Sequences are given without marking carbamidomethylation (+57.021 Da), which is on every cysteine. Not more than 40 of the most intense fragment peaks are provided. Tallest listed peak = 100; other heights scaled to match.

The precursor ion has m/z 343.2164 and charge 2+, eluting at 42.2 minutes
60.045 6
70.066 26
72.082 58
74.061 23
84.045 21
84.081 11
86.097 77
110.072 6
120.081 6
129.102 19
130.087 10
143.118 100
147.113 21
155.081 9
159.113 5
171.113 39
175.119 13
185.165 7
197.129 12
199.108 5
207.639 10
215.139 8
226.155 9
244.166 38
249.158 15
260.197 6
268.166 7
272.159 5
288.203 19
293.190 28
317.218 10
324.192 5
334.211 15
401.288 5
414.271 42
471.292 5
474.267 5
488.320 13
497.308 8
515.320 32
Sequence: GLTPGLK
Match confidence: 98%
Next best: n/a
Modifications: none; Chemical formula: C31H56N8O9; Calculated mass: 684.4170 Da; Matched intensity: 72%; Backbone bonds with an ion: 5 of 6; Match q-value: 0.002; Protein: Long-chain-fatty-acid--CoA ligase 5 (Acsl5, Q8JZR0); Protein positions: 201-207; Protein's organism: Mus musculus; Observed mass: 684.418 Da; Residues the ladder does not order: G1-L2
Annotation:
60.045 6 unknown
70.066 26 P immonium
72.082 58 unknown
74.061 23 T immonium
84.045 21 unknown
84.081 11 K-NH3 immonium
86.097 77 L/I immonium
110.072 6 unknown
120.081 6 unknown
129.102 19 y(1)-H2O
130.087 10 y(1)-NH3
143.118 100 a(2)
147.113 21 y(1)
155.081 9 internal PG
159.113 5 unknown
171.113 39 b(2)
175.119 13 unknown
185.165 7 unknown
197.129 12 internal LT-H2O
199.108 5 internal TP
207.639 10 y(4)^2
215.139 8 internal LT
226.155 9 unknown
244.166 38 a(3)
249.158 15 y(5)-H2O^2
260.197 6 y(2)
268.166 7 internal PGL
272.159 5 b(3)
288.203 19 unknown
293.190 28 unknown
317.218 10 y(3)
324.192 5 unknown
334.211 15 precursor-H2O^2
401.288 5 unknown
414.271 42 y(4)
471.292 5 unknown
474.267 5 unknown
488.320 13 unknown
497.308 8 y(5)-H2O
515.320 32 y(5)

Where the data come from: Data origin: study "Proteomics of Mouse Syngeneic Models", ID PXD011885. Sample source (organism): Mus musculus. Sample details: strain: EMT6; tumor type: breast cancer; extract: membrane-enriched fraction. Enzyme used for proteolysis: trypsin. Mass spectrometer Q Exactive, fragmentation HCD.